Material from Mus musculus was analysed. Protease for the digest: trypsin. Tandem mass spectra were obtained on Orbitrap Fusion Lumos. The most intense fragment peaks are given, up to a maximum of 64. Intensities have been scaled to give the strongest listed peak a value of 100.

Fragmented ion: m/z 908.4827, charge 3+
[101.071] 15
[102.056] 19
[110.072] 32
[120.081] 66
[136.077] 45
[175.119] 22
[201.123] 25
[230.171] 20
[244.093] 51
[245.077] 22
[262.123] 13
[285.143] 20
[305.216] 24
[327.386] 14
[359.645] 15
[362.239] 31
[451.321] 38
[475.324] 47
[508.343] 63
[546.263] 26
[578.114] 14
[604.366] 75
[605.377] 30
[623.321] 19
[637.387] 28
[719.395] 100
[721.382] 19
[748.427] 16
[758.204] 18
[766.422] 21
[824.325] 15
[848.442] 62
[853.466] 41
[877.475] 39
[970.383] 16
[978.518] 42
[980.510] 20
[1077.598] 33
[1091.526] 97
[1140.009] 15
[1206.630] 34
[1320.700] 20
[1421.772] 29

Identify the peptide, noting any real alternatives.
(tmtpro)-GIEDEQDLVTLEVTGVVFHYR - 0.99

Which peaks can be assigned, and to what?
imm Q (101.071), imm E (102.056), imm H (110.072), imm F (120.081), imm Y (136.077), y1 (175.119), internal-VT (201.123), internal-QD (244.093), internal-ED (245.077), cleaved tag (305.216), b1 (362.239), b2 (475.324), b3 (604.366), b4 (719.395), y5 (721.382), b5 (848.442), y7 (877.475), y8 (978.518), y9 (1077.598), b7 (1091.526), y10 (1206.630)

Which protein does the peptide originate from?
Neurocan core protein (Ncan, P55066), residues 144 to 164.